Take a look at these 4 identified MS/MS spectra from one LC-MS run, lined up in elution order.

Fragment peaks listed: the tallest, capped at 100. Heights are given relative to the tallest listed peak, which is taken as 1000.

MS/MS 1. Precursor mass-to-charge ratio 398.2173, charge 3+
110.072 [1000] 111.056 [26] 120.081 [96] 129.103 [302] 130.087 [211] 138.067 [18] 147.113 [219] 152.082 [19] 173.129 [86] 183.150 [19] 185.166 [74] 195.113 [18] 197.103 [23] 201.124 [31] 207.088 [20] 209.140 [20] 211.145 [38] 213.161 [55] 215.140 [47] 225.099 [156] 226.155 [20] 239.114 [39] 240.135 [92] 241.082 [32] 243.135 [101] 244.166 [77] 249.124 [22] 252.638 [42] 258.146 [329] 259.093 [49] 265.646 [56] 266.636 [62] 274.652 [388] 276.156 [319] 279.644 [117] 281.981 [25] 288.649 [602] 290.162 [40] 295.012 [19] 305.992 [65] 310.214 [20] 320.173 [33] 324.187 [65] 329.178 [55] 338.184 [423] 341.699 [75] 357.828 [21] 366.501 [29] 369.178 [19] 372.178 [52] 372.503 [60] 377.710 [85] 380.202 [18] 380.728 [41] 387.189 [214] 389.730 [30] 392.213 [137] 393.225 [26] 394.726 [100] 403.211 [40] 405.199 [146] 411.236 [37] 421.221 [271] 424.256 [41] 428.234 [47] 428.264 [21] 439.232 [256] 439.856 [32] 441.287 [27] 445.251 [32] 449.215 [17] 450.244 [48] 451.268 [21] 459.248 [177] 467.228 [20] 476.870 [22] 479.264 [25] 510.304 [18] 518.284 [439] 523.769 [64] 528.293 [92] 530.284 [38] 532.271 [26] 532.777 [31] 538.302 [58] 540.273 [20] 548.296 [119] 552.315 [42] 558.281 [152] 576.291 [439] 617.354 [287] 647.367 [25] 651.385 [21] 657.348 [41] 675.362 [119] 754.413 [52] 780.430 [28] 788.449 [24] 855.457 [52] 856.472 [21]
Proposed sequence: HSLTHVIEEK
How sure: 0.99
Modified residues: none
Chemical formula: C52H85N15O17
Calculated monoisotopic mass: 1191.6248 Da
Precursor neutral mass: 1191.630 Da
Order not fixed by the main ion series: none
What each peak is: 110.072 -> imm. H, 288.649 -> b5++, 576.291 -> b5+, 518.284 -> y4+, 338.184 -> b3+, 258.146 -> y2-H2O+, 276.156 -> y2+, 129.103 -> y1-H2O+, 617.354 -> y5+, 421.221 -> b4-H2O+, 439.232 -> b4+, 147.113 -> y1+, 387.189 -> y3-H2O+, 130.087 -> y1-NH3+, 459.248 -> b8++, 225.099 -> b2+, 558.281 -> b5-H2O+, 405.199 -> y3+, 392.213 -> precursor-H2O+++, 548.296 -> a5+, 675.362 -> b6+, 279.644 -> b5-H2O++, 243.135 -> internal-IE, 394.726 -> b7++, 528.293 -> y9++, 173.129 -> internal-SL-CO, 377.710 -> y6++, 185.166 -> internal-VI-CO, 523.769 -> b9++, 329.178 -> b6-H2O++, 213.161 -> internal-VI, 372.178 -> internal-IEE, 754.413 -> y6+, 855.457 -> y7+, 259.093 -> internal-EE, 450.244 -> b8-H2O++, 215.140 -> internal-LT, 428.234 -> y7++, 657.348 -> b6-H2O+, 239.114 -> internal-TH, 411.236 -> a4+, 320.173 -> b3-H2O+, 241.082 -> internal-EE-H2O, 201.124 -> internal-SL, 647.367 -> a6+, 479.264 -> internal-HVIE, 788.449 -> b7+, 197.103 -> a2+, 451.268 -> internal-LTHV, 207.088 -> b2-H2O+

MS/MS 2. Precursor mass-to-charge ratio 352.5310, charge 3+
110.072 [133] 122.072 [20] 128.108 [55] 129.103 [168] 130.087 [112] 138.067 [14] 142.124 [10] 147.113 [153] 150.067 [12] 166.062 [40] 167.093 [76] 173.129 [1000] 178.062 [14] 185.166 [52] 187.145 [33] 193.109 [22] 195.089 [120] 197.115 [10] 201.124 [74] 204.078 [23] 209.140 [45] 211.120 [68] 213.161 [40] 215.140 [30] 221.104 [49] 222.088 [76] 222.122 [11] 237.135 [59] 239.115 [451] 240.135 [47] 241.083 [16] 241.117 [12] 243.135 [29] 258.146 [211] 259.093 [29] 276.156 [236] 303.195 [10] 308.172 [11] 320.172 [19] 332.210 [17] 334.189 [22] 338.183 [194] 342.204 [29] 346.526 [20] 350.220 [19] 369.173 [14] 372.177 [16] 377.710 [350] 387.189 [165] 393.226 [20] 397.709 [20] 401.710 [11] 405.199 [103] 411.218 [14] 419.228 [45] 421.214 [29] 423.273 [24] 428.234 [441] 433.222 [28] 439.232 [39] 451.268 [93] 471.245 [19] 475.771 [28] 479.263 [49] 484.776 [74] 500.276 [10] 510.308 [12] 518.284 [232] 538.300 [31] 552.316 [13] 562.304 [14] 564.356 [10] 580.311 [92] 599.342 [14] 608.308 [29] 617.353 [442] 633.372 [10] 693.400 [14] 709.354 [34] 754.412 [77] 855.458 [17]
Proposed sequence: SLTHVIEEK
How sure: 0.99
Modified residues: none
Chemical formula: C46H78N12O16
Calculated monoisotopic mass: 1054.5659 Da
Precursor neutral mass: 1054.571 Da
Order not fixed by the main ion series: none
What each peak is: 173.129 -> a2+, 239.115 -> internal-TH, 617.353 -> y5+, 428.234 -> y7++, 377.710 -> y6++, 276.156 -> y2+, 518.284 -> y4+, 258.146 -> y2-H2O+, 338.183 -> internal-THV, 129.103 -> y1-H2O+, 387.189 -> y3-H2O+, 147.113 -> y1+, 110.072 -> imm. H, 130.087 -> y1-NH3+, 405.199 -> y3+, 451.268 -> internal-LTHV, 754.412 -> y6+, 484.776 -> y8++, 201.124 -> b2+, 211.120 -> internal-TH-CO, 237.135 -> internal-HV, 185.166 -> internal-VI-CO, 479.263 -> internal-HVIE, 221.104 -> internal-TH-H2O, 209.140 -> internal-HV-CO, 419.228 -> y7-H2O++, 213.161 -> internal-VI, 439.232 -> b4+, 187.145 -> internal-LT-CO, 538.300 -> b5+, 215.140 -> internal-LT, 342.204 -> internal-VIE, 243.135 -> internal-IE, 259.093 -> internal-EE, 475.771 -> y8-H2O++, 346.526 -> precursor-H2O+++, 320.172 -> internal-THV-H2O, 350.220 -> internal-HVI, 471.245 -> internal-VIEE, 855.458 -> y7+, 241.083 -> internal-EE-H2O, 372.177 -> internal-IEE, 599.342 -> y5-H2O+, 510.308 -> a5+, 500.276 -> y4-H2O+, 633.372 -> b6-H2O+

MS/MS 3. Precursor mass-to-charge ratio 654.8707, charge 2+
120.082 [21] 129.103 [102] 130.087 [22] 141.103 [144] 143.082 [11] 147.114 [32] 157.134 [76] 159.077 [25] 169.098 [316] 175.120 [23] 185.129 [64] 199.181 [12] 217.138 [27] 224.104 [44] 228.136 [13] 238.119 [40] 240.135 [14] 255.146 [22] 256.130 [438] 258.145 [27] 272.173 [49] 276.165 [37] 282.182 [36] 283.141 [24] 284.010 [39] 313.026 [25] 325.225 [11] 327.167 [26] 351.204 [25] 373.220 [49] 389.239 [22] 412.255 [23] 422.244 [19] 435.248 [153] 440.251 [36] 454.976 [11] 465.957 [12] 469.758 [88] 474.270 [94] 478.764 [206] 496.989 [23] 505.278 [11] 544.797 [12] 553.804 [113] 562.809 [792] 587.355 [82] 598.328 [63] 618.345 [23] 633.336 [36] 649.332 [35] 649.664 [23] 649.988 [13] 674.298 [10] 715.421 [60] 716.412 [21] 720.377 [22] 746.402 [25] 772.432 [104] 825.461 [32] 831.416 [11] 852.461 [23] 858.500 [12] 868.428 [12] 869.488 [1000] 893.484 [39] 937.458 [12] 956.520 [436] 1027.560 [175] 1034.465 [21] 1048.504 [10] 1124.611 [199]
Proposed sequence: LAPASPGQLTTPR
How sure: 0.99
Modified residues: none
Chemical formula: C57H97N17O18
Calculated monoisotopic mass: 1307.7197 Da
Precursor neutral mass: 1307.727 Da
Order not fixed by the main ion series: G7-Q8
What each peak is: 869.488 -> y8+, 562.809 -> y11++, 256.130 -> internal-PAS, 956.520 -> y9+, 169.098 -> internal-AP, 478.764 -> y9++, 1124.611 -> y11+, 1027.560 -> y10+, 435.248 -> y8++, 141.103 -> internal-AP-CO, 553.804 -> y11-H2O++, 772.432 -> y7+, 474.270 -> y4+, 469.758 -> y9-H2O++, 587.355 -> y5+, 157.134 -> a2+, 185.129 -> b2+, 598.328 -> y12++, 272.173 -> y2+, 373.220 -> y3+, 238.119 -> internal-PAS-H2O, 282.182 -> b3+, 440.251 -> b5+, 327.167 -> internal-APAS, 159.077 -> internal-AS, 283.141 -> internal-PGQ, 852.461 -> y8-NH3+, 412.255 -> a5+, 175.120 -> y1+, 255.146 -> y2-NH3+, 422.244 -> b5-H2O+, 240.135 -> internal-APA, 505.278 -> y10-H2O++

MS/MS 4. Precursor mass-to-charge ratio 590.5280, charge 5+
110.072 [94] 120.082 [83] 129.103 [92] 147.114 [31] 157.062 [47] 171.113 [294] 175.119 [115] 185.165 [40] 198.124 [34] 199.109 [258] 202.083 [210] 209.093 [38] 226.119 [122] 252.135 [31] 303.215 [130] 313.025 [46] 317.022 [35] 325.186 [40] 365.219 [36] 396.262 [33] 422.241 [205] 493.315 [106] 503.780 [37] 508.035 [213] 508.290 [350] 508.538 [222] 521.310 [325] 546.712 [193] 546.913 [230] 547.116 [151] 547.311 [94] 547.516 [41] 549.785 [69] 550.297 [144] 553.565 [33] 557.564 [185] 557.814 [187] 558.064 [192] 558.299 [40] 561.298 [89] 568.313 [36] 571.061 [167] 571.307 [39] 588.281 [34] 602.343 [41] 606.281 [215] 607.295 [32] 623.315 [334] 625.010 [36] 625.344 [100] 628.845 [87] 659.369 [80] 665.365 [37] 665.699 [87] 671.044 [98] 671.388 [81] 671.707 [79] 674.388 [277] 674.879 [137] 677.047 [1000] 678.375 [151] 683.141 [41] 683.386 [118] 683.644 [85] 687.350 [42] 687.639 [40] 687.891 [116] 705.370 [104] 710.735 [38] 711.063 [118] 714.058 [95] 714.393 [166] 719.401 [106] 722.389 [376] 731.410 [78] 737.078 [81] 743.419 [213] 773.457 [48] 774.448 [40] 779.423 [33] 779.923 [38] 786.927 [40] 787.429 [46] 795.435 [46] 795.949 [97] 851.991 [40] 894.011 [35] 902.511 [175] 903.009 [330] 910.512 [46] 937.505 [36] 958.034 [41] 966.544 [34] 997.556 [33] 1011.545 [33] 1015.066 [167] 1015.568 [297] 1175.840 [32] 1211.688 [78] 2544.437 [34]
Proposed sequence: SNPPGLGVPTPQTLQLHSLTHVIEEKGV
How sure: 0.90
Modified residues: none
Chemical formula: C131H214N36O41
Calculated monoisotopic mass: 2947.5767 Da
Precursor neutral mass: 2947.604 Da
Order not fixed by the main ion series: S1-N2, P3-G7, S18-L19, E24-V28
What each peak is: 677.047 -> y18+++, 722.389 -> b8+, 623.315 -> b7+, 903.009 -> y16++ isotope, 521.310 -> internal-PPGLGV, 1015.568 -> y18++ isotope, 674.388 -> y6+, 606.281 -> b7-NH3+, 202.083 -> b2+, 422.241 -> internal-PPGLG, 902.511 -> y16++, 1015.066 -> y18++, 674.879 -> y12++, 705.370 -> b8-NH3+, 110.072 -> imm. H, 561.298 -> y5+, 731.410 -> y13++, 1211.688 -> y11+, 773.457 -> y7+, 795.435 -> y14++, 787.429 -> y14-NH3++ isotope, 910.512 -> y8+, 958.034 -> y17-NH3++, 786.927 -> y14-NH3++, 851.991 -> y15++, 710.735 -> y19+++, 365.219 -> internal-PPGL, 568.313 -> y15+++, 894.011 -> y16-NH3++, 966.544 -> y17++, 1011.545 -> y9+, 252.135 -> internal-PPG

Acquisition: The sample is from Homo sapiens. Peptides were fragmented with HCD.